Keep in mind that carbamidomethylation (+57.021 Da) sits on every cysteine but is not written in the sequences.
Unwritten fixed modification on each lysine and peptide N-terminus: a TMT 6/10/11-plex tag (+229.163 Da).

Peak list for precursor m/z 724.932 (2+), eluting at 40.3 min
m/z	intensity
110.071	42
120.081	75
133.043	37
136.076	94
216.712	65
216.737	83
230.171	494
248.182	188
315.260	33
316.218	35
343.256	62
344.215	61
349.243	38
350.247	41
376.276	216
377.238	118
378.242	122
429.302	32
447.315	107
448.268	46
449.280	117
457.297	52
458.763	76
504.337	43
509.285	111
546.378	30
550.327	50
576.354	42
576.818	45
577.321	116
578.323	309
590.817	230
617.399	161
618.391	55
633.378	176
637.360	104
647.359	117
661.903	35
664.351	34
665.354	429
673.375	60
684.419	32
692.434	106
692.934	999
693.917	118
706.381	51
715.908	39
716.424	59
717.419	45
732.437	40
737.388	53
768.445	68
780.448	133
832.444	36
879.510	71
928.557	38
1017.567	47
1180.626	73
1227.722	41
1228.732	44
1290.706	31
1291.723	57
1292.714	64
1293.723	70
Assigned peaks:
| m/z | ion |
|---|---|
| 692.93 | precursor-CH4SO^2 |
| 230.17 | whole tag |
| 376.28 | y1 |
| 768.45 | b5-CH4SO |
| 344.22 | b1 |
| 716.42 | precursor-NH3^2 |
| 457.30 | b2 |
| 717.42 | b4 |
| 504.34 | y2 |
| 832.44 | b5 |
| 316.22 | a1 |
| 429.30 | a2 |
Leading candidate: NLM(+15.99)IDIQK
Estimated probability: 90%
Other contenders: none found
Modified residues: oxidation on M3 | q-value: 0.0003 | Source protein: Cell adhesion molecule 1 (Cadm1, Q6AYP5) | Residues: 149-156 | Neutral mass: 1447.849 Da | Order not shown by the fragments: M3-I4

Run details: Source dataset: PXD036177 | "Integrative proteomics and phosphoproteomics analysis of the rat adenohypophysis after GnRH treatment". The origin of the sample is Rattus norvegicus. The sample: material: adenohypophysis; multiplexed conditions: negative control and GnRH (gonadorelin) treated. Proteolysis: trypsin. Fragment spectra were generated by HCD and measured on Q Exactive HF.